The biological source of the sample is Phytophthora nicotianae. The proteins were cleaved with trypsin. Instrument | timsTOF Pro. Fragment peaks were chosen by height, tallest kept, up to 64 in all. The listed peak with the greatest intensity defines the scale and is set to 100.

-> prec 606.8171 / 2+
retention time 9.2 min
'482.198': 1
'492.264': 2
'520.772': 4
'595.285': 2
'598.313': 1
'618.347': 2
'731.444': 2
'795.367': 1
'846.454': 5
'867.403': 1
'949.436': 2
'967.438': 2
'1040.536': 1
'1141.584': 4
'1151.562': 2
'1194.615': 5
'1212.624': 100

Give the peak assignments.
618.347  y6
846.454  y8
492.264  y9²⁺
1040.536  y10
520.772  y10²⁺
1141.584  y11
482.198  b5
595.285  b6
795.367  b8
967.438  b10
949.436  b10-H2O
1212.624  precursor

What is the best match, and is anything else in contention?
ATGHDIAEATVK
Reliability: confident, 99%

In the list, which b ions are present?
b5, b6, b8 and b10.